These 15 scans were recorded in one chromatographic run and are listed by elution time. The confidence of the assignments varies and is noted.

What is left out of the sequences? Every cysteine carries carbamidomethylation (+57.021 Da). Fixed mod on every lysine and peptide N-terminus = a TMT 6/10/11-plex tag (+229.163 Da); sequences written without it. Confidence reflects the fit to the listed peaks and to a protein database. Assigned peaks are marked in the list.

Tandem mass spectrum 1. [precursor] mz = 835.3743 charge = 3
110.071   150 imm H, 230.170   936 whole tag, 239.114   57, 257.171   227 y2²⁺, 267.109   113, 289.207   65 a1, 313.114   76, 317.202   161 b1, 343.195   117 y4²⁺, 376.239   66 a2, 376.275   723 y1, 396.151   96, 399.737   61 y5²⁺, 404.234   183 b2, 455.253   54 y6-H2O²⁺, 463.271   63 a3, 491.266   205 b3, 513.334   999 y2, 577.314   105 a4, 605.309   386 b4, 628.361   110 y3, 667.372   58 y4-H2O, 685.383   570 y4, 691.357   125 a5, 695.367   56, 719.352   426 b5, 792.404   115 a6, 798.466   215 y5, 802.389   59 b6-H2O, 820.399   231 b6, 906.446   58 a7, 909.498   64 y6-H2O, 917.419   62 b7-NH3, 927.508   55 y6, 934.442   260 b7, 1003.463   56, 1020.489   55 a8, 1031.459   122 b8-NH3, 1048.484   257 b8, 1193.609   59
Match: SSSNNTNNM[+15.9949]T[+79.9663]SNEIGDHK (0.65); or SSSNNTNNM[+15.9949]TS[+79.9663]NEIGDHK (0.35)
Species: Plasmodium falciparum

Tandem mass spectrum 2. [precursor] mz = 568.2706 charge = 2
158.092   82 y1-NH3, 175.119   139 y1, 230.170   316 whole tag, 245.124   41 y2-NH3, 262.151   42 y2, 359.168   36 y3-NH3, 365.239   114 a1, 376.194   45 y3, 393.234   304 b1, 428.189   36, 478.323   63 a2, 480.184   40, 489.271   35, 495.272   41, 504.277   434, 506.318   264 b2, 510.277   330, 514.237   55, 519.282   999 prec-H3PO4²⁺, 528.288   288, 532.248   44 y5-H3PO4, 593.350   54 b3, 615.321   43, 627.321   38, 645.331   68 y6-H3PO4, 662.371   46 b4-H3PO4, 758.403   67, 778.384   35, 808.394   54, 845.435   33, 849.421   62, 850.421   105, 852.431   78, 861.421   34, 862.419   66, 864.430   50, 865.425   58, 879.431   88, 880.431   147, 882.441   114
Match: YLSS[+79.9663]NSR (0.95)
Modifications: phosphorylation on S4
Monoisotopic mass: 1134.5273 Da
Precursor error: -0.6 ppm
Species: Plasmodium falciparum
Residues whose order the peaks leave open: none

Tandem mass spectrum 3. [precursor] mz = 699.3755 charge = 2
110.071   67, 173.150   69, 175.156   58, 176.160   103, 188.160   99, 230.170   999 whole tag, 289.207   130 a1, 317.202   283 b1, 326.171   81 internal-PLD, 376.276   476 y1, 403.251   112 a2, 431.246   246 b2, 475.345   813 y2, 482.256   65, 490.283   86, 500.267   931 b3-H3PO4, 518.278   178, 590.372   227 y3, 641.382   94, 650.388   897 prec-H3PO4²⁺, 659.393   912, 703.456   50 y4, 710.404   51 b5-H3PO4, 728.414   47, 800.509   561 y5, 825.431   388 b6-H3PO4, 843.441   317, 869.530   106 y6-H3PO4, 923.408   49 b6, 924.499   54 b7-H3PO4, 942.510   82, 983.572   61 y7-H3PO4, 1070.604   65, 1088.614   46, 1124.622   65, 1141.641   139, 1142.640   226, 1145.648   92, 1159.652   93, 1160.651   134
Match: SNS[+79.9663]PLDVK (0.99)
Modifications: phosphorylation on S3
Monoisotopic mass: 1396.7369 Da
Precursor error: -0.3 ppm
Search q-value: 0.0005
Species: Plasmodium falciparum
Residues whose order the peaks leave open: none

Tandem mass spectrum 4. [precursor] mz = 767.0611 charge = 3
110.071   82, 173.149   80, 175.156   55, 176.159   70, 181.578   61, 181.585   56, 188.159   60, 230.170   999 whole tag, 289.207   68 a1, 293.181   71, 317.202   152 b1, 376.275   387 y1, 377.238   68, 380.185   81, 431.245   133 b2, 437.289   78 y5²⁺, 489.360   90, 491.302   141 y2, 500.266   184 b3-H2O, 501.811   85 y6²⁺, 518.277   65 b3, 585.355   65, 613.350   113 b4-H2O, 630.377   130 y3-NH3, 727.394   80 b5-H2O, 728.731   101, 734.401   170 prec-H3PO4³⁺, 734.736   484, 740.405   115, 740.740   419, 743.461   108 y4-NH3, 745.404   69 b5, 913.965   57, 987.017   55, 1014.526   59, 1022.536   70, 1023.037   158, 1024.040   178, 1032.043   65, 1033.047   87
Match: SNSLNQT[+79.9663]NEEIIRDK (0.90); or SNS[+79.9663]LNQTNEEIIRDK (0.10)
Modifications: phosphorylation on T7
Monoisotopic mass: 2298.1622 Da
Precursor error: -0.3 ppm
Species: Plasmodium falciparum
Residues whose order the peaks leave open: L4-N5, Q6-E9, I11-R13

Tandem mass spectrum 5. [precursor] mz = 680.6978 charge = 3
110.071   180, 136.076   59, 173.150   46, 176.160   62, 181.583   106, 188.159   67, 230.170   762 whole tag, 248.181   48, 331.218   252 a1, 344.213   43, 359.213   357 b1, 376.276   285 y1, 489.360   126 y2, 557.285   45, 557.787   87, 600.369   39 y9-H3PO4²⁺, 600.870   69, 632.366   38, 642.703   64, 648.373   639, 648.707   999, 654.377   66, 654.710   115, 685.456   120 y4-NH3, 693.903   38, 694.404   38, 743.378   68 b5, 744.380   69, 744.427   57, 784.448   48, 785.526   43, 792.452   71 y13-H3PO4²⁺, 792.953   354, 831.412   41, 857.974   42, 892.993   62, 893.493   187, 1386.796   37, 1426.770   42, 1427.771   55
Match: EPTGESES[+79.9663]LVGRLK (0.50); or EPTGES[+79.9663]ESLVGRLK (0.40)
Species: Plasmodium falciparum

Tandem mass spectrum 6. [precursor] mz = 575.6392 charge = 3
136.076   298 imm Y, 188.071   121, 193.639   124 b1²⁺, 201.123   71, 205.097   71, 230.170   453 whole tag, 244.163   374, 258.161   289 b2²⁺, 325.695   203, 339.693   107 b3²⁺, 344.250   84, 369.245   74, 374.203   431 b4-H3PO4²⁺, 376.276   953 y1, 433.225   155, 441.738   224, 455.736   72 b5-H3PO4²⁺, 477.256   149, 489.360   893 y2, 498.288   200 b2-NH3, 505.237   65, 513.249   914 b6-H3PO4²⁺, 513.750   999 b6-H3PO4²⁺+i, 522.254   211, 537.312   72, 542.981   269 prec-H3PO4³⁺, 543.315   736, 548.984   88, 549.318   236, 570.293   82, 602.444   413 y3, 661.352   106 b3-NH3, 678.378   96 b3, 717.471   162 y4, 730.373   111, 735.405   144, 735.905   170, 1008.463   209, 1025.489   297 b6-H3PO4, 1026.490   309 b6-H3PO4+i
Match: REYS[+79.9663]YDILK (0.99)
Modifications: phosphorylation on S4
Monoisotopic mass: 1723.8952 Da
Precursor error: +0.3 ppm
Species: Plasmodium falciparum
Residues whose order the peaks leave open: S4-Y5

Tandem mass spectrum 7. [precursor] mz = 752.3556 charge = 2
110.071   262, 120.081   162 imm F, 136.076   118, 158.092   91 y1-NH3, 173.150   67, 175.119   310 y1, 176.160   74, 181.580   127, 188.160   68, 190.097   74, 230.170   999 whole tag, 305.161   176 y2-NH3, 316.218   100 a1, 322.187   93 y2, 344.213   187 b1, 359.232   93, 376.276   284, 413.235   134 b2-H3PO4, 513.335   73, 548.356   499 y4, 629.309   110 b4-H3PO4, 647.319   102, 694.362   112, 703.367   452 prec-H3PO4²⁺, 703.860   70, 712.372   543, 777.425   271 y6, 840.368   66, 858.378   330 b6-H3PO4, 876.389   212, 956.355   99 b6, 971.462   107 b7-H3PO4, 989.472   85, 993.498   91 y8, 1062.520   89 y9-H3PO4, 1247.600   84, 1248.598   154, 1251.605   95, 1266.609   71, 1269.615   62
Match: NS[+79.9663]TDNDLIFR (0.98)
Modifications: phosphorylation on S2
Monoisotopic mass: 1502.6969 Da
Precursor error: -0.2 ppm
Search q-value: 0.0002
Species: Plasmodium falciparum
Residues whose order the peaks leave open: T3-D4, N5-D6

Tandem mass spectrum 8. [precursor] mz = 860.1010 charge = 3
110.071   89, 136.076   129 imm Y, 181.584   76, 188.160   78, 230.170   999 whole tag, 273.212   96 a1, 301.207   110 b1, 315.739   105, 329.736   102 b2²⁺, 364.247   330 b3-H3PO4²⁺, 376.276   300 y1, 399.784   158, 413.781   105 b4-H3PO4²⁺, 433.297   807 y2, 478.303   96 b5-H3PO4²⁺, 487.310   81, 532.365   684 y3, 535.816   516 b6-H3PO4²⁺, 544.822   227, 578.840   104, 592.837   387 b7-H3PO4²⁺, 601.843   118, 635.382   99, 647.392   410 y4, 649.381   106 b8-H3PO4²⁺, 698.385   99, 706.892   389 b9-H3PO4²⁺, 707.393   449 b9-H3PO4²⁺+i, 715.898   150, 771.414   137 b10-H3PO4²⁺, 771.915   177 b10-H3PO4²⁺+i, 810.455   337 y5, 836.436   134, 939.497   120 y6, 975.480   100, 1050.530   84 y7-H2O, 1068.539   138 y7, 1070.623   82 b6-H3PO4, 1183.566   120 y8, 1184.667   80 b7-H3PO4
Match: AKS[+79.9663]VEDNLDEEYDVGK (0.99)
Modifications: phosphorylation on S3
Monoisotopic mass: 2577.2820 Da
Precursor error: -0.3 ppm
Species: Plasmodium falciparum
Residues whose order the peaks leave open: S3-L8

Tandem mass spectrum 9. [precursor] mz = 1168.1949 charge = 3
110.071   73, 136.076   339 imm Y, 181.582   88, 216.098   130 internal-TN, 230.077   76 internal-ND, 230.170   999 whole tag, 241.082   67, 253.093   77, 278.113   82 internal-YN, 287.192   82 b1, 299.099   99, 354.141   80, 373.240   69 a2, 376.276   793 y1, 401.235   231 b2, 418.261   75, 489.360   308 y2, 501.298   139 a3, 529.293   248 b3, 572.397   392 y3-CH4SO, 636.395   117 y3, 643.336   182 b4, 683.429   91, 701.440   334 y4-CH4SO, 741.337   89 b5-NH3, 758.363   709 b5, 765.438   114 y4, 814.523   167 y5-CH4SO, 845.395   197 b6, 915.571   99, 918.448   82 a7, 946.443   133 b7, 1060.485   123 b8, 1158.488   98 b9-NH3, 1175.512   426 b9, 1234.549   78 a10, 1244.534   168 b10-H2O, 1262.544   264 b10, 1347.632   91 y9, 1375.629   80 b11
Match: GNQNDSTNDSIYNTSSNNSSNT[+79.9663]LEM[+15.9949]LK (0.35); or GNQNDSTNDSIYNTSSNNSS[+79.9663]NTLEM[+15.9949]LK (0.25); or GNQNDSTNDSIYNTSSNNS[+79.9663]SNTLEM[+15.9949]LK (0.20); or GNQNDSTNDSIYNTS[+79.9663]SNNSSNTLEM[+15.9949]LK (0.05)
Species: Plasmodium falciparum

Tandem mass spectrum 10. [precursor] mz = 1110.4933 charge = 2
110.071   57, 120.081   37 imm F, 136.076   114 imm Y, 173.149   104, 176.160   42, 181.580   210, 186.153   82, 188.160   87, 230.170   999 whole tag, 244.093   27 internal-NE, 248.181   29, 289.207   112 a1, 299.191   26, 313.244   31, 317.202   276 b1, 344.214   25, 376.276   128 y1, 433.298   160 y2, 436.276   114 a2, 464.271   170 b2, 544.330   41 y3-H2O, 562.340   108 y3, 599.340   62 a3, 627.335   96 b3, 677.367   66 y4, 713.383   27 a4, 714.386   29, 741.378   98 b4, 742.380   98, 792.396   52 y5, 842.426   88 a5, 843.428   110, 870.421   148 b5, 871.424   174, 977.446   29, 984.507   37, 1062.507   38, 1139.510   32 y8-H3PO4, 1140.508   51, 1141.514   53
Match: SFYNEIYS[+79.9663]DDDEGK (0.90); or SFYNEIY[+79.9663]SDDDEGK (0.10)
Modifications: phosphorylation on S8
Monoisotopic mass: 2218.9713 Da
Precursor error: +0.3 ppm
Species: Plasmodium falciparum
Residues whose order the peaks leave open: I6-D9

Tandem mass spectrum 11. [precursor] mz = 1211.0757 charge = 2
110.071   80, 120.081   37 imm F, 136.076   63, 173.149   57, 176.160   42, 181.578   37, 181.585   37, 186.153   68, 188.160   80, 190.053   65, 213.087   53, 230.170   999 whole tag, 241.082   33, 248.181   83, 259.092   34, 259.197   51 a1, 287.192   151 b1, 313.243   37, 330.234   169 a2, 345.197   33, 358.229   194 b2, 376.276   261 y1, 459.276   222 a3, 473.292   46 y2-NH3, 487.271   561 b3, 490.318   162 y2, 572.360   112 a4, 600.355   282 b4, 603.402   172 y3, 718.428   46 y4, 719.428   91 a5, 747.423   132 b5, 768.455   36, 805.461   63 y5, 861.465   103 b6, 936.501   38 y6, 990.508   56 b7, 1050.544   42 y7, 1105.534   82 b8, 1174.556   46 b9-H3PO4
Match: GAELFNEDS[+79.9663]VNMSDINK (0.99)
Modifications: phosphorylation on S9
Monoisotopic mass: 2420.1337 Da
Precursor error: +1.3 ppm
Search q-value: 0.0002
Species: Plasmodium falciparum
Residues whose order the peaks leave open: S9-V10

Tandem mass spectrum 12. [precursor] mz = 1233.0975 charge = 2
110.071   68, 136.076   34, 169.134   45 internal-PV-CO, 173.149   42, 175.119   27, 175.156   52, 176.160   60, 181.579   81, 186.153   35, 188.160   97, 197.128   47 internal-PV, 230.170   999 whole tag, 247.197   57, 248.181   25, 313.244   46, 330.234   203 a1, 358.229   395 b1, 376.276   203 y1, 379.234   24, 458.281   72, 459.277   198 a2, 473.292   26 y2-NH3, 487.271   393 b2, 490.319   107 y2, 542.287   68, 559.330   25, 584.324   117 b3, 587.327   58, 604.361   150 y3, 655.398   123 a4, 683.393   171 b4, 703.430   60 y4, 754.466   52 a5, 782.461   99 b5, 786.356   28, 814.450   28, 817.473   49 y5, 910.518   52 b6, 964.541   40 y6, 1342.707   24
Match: QEPVVQGS[+79.9663]S[+79.9663]SLFNVNNK (0.35); or QEPVVQGS[+79.9663]SS[+79.9663]LFNVNNK (0.30); or QEPVVQGSS[+79.9663]S[+79.9663]LFNVNNK (0.30)
Species: Plasmodium falciparum

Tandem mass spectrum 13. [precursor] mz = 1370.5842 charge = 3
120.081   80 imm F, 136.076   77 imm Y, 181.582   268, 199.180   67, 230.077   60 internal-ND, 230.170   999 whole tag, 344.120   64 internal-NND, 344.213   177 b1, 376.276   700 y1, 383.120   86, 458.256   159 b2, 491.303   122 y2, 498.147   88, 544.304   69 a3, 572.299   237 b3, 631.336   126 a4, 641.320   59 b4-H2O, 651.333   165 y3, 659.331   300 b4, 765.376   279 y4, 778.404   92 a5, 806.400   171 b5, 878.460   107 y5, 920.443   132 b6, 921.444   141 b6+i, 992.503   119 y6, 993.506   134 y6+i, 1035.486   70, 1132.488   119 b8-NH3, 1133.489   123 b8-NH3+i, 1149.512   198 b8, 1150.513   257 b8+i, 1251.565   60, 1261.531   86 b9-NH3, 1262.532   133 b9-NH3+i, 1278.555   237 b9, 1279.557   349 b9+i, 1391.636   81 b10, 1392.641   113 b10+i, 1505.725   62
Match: NNNSFNNDEIIILDS[+79.9663]DTDDNNS[+79.9663]TYNINCDK (0.20); or NNNSFNNDEIIILDSDT[+79.9663]DDNNS[+79.9663]TYNINCDK (0.10); or NNNSFNNDEIIILDSDTDDNNS[+79.9663]T[+79.9663]YNINCDK (0.10); or NNNSFNNDEIIILDS[+79.9663]DTDDNNST[+79.9663]YNINCDK (0.10)

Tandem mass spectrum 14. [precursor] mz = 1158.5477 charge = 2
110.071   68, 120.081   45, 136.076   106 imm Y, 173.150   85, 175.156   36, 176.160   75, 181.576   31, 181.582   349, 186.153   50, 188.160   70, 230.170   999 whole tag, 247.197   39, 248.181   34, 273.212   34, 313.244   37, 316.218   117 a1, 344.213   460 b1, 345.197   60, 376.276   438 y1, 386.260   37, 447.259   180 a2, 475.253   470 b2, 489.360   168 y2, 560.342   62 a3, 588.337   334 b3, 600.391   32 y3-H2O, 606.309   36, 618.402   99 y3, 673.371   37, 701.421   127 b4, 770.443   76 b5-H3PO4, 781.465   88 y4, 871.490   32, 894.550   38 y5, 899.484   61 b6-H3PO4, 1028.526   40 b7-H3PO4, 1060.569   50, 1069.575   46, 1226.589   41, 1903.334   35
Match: NMLLS[+79.9663]EES[+79.9663]ELYEIK (0.99)
Modifications: phosphorylation on S5 and phosphorylation on S8
Monoisotopic mass: 2315.0815 Da
Precursor error: -0.3 ppm
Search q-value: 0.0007
Species: Plasmodium falciparum
Residues whose order the peaks leave open: S5-E9

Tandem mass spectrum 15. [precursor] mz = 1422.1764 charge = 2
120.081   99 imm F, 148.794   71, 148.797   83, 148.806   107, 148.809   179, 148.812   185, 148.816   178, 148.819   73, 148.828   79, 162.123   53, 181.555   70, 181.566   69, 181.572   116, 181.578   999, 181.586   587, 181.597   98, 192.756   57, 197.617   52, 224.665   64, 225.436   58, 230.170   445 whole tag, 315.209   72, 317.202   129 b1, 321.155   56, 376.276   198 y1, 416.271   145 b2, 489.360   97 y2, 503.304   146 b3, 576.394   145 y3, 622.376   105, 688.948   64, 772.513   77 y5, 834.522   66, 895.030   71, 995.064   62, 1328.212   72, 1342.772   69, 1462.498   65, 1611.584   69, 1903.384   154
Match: SVSFS[+79.9663]S[+79.9663]EEEFIPVDEPVSLK (0.85)
Modifications: phosphorylation on S5 and phosphorylation on S6
Monoisotopic mass: 2842.3372 Da
Precursor error: +0.4 ppm
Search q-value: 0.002
Species: Plasmodium falciparum
Residues whose order the peaks leave open: F4-E15, P16-V17

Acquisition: Sample species: Plasmodium falciparum 3D7. Sample details: strain: 3D7 DiCre PP7-HA:loxP; material: schizonts (saponin-lysed parasite pellet); medium: RPMI 1640 with Albumax II in human erythrocytes; extract: SMOAC phosphopeptide enrichment, basic reversed-phase fractionation; tmt channels: vehicle (DMSO) vs rapamycin-induced PP7 disruption, 5 each; fraction: fraction 4. Proteins were proteolysed with trypsin. Instrument and fragmentation method: Orbitrap Eclipse, HCD.